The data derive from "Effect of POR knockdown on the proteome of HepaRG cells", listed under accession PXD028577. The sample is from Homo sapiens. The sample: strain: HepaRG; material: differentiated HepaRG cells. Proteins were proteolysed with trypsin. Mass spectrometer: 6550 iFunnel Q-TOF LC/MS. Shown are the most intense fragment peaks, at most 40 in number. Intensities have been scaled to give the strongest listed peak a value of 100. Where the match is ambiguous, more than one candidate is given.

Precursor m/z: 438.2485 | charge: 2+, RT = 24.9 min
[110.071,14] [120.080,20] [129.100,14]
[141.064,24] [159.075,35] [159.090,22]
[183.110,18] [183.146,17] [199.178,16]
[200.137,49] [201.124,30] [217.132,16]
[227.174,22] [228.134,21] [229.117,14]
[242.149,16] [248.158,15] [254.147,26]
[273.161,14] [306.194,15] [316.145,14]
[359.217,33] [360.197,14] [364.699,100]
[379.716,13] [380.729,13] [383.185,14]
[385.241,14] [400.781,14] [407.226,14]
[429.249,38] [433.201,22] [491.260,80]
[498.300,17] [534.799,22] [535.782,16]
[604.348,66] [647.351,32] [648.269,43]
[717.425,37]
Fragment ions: 248.158: y(2)+ | 491.260: y(4)+ | 604.348: y(5)+ | 717.425: y(6)+ | 359.217: y(6)++ | 159.075: b(2)+ | 385.241: b(4)+ | 141.064: b(2)-H2O+ | 254.147: b(3)-H2O+ | 429.249: precursor-H2O++ | 159.090: imm. W
Peptide: GTLIGWTK - high
Modified residues: none
Chemical formula: C41H66N10O11
Calculated monoisotopic mass: 874.4913 Da
Error: -10.0 ppm
Share of listed intensity explained: 38%
Bonds covered: 4 of 7
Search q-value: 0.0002